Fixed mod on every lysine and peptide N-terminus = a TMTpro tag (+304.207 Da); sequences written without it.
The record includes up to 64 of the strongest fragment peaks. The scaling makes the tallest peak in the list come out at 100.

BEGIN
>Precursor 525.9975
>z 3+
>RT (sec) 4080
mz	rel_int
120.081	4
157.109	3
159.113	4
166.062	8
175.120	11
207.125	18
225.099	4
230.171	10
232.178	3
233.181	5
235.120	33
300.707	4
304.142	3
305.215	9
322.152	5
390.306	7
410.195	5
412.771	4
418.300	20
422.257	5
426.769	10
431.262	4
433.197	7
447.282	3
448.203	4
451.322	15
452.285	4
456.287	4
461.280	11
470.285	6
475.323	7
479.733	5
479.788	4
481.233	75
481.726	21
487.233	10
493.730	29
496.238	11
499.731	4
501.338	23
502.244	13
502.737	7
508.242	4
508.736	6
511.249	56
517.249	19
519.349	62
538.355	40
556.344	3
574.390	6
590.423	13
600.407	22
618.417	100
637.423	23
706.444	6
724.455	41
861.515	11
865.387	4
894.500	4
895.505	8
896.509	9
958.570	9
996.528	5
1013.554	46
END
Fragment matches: 618.42 = b(3), 519.35 = b(2), 724.46 = y(4), 538.36 = y(2), 235.12 = PH internal, 501.34 = b(2)-H2O, 637.42 = y(3), 600.41 = b(3)-H2O, 418.30 = b(1), 207.13 = PH-CO internal, 451.32 = y(1), 590.42 = a(3), 861.52 = y(5), 461.28 = b(6)-H2O++, 426.77 = b(5)++, 958.57 = y(6), 305.22 = whole tag, 390.31 = a(1), 706.44 = y(4)-H2O, 470.29 = b(6)++, 422.26 = y(5)-H2O++, 322.15 = PHS internal, 431.26 = y(5)++, 225.10 = HS internal, 479.79 = y(6)++, 304.14 = PHS-H2O internal
Putative peptide: ITVPHSVSK (confident)
Modified residues: only the fixed ones
Chemical formula: C59[13C]14H124N14[15N]4O19
Calculated mass: 1574.9641 Da
Mass error: +4.1 ppm
Intensity explained: 54%
Protein match: Enhancer of mRNA-decapping protein 3 (Edc3, Q8K2D3)
Residues: 261-269
Species: Mus musculus

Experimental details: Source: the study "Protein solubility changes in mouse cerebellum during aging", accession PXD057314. The sample material stems from Mus musculus. The sample: run type: fraction series; material: cerebellum; fraction: 20. Digest: trypsin. Measured on Orbitrap Exploris 480 (HCD).